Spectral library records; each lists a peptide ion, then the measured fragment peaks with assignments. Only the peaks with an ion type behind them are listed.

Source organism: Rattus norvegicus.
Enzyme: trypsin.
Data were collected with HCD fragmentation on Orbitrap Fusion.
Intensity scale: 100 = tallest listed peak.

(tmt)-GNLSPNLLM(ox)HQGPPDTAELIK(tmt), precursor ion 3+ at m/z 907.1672
212.103 18 PN internal
230.170 89 cleaved tag
266.125 8 HQ internal
310.139 11 PPD internal
325.187 11 PNL internal
373.241 7 a2
376.276 100 y1
401.235 18 b2
486.324 19 a3
489.360 62 y2
514.319 26 b3
573.356 12 a4
583.341 11 b4-H2O
601.352 65 b4
602.445 22 y3
611.268 10 PPDTAE internal
731.487 11 y4
784.452 9 a6
812.447 53 b6
897.537 15 a7
903.572 9 y6
925.531 33 b7
1038.615 17 b8
1121.652 12 b9-CH4SO
Confidence: confident

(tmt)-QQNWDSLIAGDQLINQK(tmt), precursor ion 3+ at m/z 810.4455
159.092 18 W immonium
230.170 100 cleaved tag
244.093 21 DQ internal
301.114 9 GDQ internal
358.229 22 b1
376.276 56 y1
486.288 19 b2
487.308 7 y2-NH3
504.335 29 y2
600.331 47 b3
601.351 12 y3-NH3
618.378 54 y3
731.462 29 y4
758.415 7 a4
786.410 13 b4
844.547 11 y5
901.437 45 b5
960.474 8 a6
970.459 47 b6-H2O
988.470 57 b6
1073.559 17 a7
1083.542 10 b7-H2O
1101.554 47 b7
1214.638 12 b8
Confidence: confident